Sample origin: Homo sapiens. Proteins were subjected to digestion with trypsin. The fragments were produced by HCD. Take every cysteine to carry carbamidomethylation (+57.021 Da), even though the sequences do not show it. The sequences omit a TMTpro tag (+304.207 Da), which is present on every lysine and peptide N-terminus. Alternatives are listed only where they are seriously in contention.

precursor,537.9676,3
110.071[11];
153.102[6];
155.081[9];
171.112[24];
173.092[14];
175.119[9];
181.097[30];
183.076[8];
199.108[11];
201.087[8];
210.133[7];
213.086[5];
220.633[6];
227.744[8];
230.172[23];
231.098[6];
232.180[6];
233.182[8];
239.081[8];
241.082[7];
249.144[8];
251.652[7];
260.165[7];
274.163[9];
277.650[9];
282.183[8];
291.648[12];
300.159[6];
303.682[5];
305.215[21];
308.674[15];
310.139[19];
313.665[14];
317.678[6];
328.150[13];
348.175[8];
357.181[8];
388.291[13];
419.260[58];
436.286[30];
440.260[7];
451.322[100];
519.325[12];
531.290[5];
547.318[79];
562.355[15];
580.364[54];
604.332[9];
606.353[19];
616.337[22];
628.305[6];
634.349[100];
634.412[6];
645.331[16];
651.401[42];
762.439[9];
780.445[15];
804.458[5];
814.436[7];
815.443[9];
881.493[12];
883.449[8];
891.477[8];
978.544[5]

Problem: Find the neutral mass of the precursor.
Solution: 1610.881 Da, obtained as 3 × (m/z − 1.00728).

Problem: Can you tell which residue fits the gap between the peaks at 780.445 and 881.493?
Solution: Here the gap is 101.048, a match for threonine (T) with its residue mass of 101.048.

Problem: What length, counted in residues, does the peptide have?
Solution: Number of residues: 9.

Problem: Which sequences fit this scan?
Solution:
1. NQSPTEAEK (prob. 99%)

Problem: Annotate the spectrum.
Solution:
int. PT-CO: 171.112
int. EA-CO: 173.092
int. PT-H2O: 181.097
int. EA-H2O: 183.076
int. PT: 199.108
int. EA: 201.087
int. TE-H2O: 213.086
int. TE: 231.098
intact tag: 305.215
int. PTE-H2O: 310.139
int. PTE: 328.150
b1: 419.260
y1: 451.322
a2: 519.325
b2: 547.318
y2-H2O: 562.355
y2: 580.364
a3: 606.353
b3-H2O: 616.337
b3: 634.349
y3: 651.401
y4-H2O: 762.439
y4: 780.445
b5-H2O: 814.436
y5: 881.493
y6: 978.544

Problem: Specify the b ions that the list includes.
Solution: b1, b2 and b3.